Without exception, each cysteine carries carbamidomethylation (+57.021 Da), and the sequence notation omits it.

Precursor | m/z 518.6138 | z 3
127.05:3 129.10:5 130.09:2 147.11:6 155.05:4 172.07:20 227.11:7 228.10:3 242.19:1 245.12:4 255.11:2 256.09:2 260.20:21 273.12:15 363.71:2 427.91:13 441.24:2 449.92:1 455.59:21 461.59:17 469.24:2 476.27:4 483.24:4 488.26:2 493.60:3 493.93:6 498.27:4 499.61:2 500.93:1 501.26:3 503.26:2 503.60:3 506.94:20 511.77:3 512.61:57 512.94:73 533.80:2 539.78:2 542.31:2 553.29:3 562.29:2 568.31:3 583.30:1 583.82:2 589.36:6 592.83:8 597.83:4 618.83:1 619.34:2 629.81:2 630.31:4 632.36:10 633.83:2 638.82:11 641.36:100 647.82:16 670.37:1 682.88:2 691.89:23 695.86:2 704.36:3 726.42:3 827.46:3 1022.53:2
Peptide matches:
1) GNTPTQKTHLSEIK [99%]
PTMs: none; Calculated monoisotopic mass: 1552.8209 Da; Intensity explained: 79%; Bonds covered: 12 of 13; Measured neutral mass: 1552.820 Da; Stretches of unproven order: Q6-K7
Ion assignments:
y1-H2O	129.10
y1-NH3	130.09
y1	147.11
b2-NH3	155.05
b2	172.07
y2-H2O	242.19
a3	245.12
b3-H2O	255.11
b3-NH3	256.09
y2	260.20
b3	273.12
y6^2	363.71
y11^3	427.91
y12^3	461.59
y4	476.27
b9^2	483.24
y13^3	499.61
prec-H2O^3	512.61
prec-NH3^3	512.94
y9-NH3^2	533.80
b10^2	539.78
y9^2	542.31
b11^2	583.30
y5	589.36
y10^2	592.83
y11-H2O^2	632.36
b12-H2O^2	638.82
y11^2	641.36
b12^2	647.82
y12-H2O^2	682.88
y12^2	691.89
b13^2	704.36
y6	726.42
y7	827.46

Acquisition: The sample: run type: standard. Ion dissociation was performed by HCD. The sample consists of synthetic peptides.